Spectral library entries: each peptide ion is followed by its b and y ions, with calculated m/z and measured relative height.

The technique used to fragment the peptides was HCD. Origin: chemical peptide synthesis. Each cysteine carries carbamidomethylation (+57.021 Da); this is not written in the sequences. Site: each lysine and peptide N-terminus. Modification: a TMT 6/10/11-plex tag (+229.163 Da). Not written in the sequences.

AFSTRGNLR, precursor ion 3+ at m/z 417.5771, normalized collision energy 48
175.12 100 y_1
288.20 23 y_2
301.21 89 b_1
396.73 7 b_5++
402.25 6 y_3
448.28 36 b_2
459.27 37 y_4
475.76 2 y_8++
482.26 5 b_7++
535.31 15 b_3
636.36 4 b_4

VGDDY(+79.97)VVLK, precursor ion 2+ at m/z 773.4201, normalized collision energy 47
329.24 35 b_1
376.28 81 y_1
386.26 19 b_2
489.36 36 y_2
501.29 46 b_3
588.43 20 y_3
616.31 100 b_4
687.50 5 y_4
859.34 25 b_5
958.41 13 b_6
1057.48 3 b_7

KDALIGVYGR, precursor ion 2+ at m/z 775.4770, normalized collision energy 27
175.12 34 y_1
232.14 8 y_2
395.20 6 y_3
528.84 8 b_6++
551.29 15 y_5
578.38 22 b_7++
587.43 15 b_1
659.91 22 b_8++
688.42 6 b_9++
702.46 100 b_2
773.49 8 b_3
777.46 6 y_7
848.50 91 y_8
886.58 9 b_4
963.53 18 y_9
999.66 10 b_5
1155.75 9 b_7
1375.83 10 b_9

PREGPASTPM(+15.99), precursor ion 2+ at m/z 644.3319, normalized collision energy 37
166.05 23 y_1
263.11 100 y_2
364.15 6 y_3
383.72 2 b_5++
419.24 7 b_6++
462.76 18 b_7++
483.32 3 b_2
513.28 34 b_8++
561.81 6 b_9++
669.39 3 b_4
766.44 1 b_5
837.48 13 b_6
924.51 17 b_7
1025.56 43 b_8

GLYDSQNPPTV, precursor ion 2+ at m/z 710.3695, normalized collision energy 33
219.13 3 y_2
316.19 17 y_3
400.28 6 b_2
413.24 100 y_4
527.28 3 y_5
563.34 12 b_3
678.37 26 b_4
765.40 11 b_5
893.46 29 b_6
1007.50 80 b_7

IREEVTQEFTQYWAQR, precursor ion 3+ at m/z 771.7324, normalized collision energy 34
175.12 39 y_1
250.18 5 b_2++
303.18 8 y_2
314.70 7 b_3++
343.25 11 b_1
374.21 24 y_3
379.22 23 b_4++
428.76 9 b_5++
476.74 2 y_7++
479.28 13 b_6++
543.31 40 b_7++
560.29 33 y_4
607.83 100 b_8++
681.37 45 b_9++
723.36 46 y_5
729.34 35 y_11++
731.89 29 b_10++
778.88 13 y_12++
795.92 43 b_11++
851.42 27 y_6
856.51 5 b_5
877.45 23 b_12++
952.46 35 y_7
957.56 3 b_6
970.49 6 b_13++
1006.01 5 b_14++
1070.04 6 b_15++
1085.62 6 b_7
1099.53 25 y_8
1214.66 9 b_8
1228.57 13 y_9

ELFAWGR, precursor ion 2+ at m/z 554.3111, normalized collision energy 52
175.12 50 y_1
232.14 15 y_2
245.13 1 y_4++
359.21 100 b_1
418.22 8 y_3
472.30 73 b_2
489.26 7 y_4
619.37 39 b_3
636.33 4 y_5
690.40 8 b_4
749.41 5 y_6

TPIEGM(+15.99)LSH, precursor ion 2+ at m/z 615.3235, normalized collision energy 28
156.08 100 y_1
243.11 60 y_2
331.22 19 b_1
356.19 7 y_3
541.35 8 b_3
560.25 5 y_5
670.40 14 b_4
689.29 3 y_6
727.42 17 b_5
874.45 40 b_6
899.43 11 y_8
987.54 35 b_7
1074.57 49 b_8

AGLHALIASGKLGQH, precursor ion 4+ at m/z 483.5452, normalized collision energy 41
156.08 53 y_1
301.21 4 b_1
304.69 100 b_4++
340.21 50 b_5++
341.16 4 y_3
358.23 24 b_2
396.75 10 b_6++
434.76 2 y_6++
453.29 2 b_7++
454.24 2 y_4
471.31 78 b_3
478.28 4 y_7++
513.80 5 y_8++
570.34 2 y_9++
608.37 5 b_4
679.41 3 b_5
792.49 1 b_6
955.55 2 y_7
1026.59 2 y_8

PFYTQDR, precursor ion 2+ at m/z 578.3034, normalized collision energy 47
175.12 100 y_1
290.15 6 y_2
327.22 2 b_1
418.20 6 y_3
474.29 35 b_2
519.25 5 y_4
637.35 15 b_3
682.32 4 y_5
738.40 2 b_4
829.38 3 y_6

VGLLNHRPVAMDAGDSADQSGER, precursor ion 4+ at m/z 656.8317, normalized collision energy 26
175.12 9 y_1
288.64 4 y_5++
304.16 2 y_2
329.24 2 b_1
346.15 5 y_6++
361.18 17 y_3
381.67 4 y_7++
405.92 2 b_9+++
425.19 9 y_8++
429.60 5 b_10+++
432.27 2 b_6++
448.22 44 y_4
473.28 3 b_11+++
482.70 2 y_9++
499.34 4 b_3
510.32 13 b_7++
511.21 3 y_10++
511.62 74 b_12+++
535.30 38 b_13+++
546.73 2 y_11++
554.31 25 b_14+++
576.27 38 y_5
592.65 86 b_15+++
608.38 10 b_9++
612.43 2 b_4
621.66 42 b_16+++
643.90 28 b_10++
645.34 5 b_17+++
683.68 21 b_18+++
691.30 98 y_6
709.42 31 b_11++
726.37 3 b_19+++
755.38 5 b_20+++
762.34 48 y_7
766.93 100 b_12++
802.45 49 b_13++
817.40 2 b_22+++
830.96 39 b_14++
849.37 37 y_8
888.47 59 b_15++
931.99 16 b_16++
964.40 18 y_9
967.51 9 b_17++
1021.42 22 y_10
1025.02 8 b_18++
1092.46 4 y_11
1207.48 2 y_12

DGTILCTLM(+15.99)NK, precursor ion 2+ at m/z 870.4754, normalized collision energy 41
345.20 42 b_1
376.28 31 y_1
402.22 26 b_2
490.32 27 y_2
503.27 100 b_3
616.35 72 b_4
637.35 2 y_3
729.43 47 b_5
889.47 23 b_6
990.51 18 b_7
1103.60 8 b_8

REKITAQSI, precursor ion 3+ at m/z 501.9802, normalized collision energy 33
132.10 61 y_1
193.64 8 b_1++
219.13 100 y_2
258.16 6 b_2++
347.19 6 y_3
386.27 3 b_1
436.79 6 b_3++
493.33 11 b_4++
543.86 17 b_5++
579.37 50 b_6++
643.40 100 b_7++
686.92 36 b_8++